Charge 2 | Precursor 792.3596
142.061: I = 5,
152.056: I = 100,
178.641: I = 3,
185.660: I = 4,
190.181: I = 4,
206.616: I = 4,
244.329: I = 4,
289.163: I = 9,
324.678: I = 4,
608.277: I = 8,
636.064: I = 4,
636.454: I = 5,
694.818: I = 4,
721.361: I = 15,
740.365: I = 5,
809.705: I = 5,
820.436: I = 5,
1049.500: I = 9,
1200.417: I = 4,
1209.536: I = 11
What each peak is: 289.163 (y2 +NR); 608.277 (y5 +GFD); 721.361 (y6 +I); 820.436 (y7 +V); 1049.500 (y9 +ND); 1209.536 (y10 +C(+57.02))
Peptide: TSSVC(+57.02)NDVIGFDNR (confidence 0.90)
PTMs: carbamidomethylation on C5
Formula: C64H102N20O25S
Precursor error: +0.0 ppm
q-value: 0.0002
Protein's organism: Caenorhabditis elegans
Observed mass: 1582.705 Da
Stretches of unproven order: T1-V4, N6-D7, G10-D12, N13-R14

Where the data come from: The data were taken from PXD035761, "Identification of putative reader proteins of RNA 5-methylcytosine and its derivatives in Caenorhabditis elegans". The sample under study is from Caenorhabditis elegans. The proteins underwent trypsin digestion. Instrument used: Q Exactive. These are deconvoluted peaks, so an ion of higher charge, the precursor included, can appear at its 1+ m/z.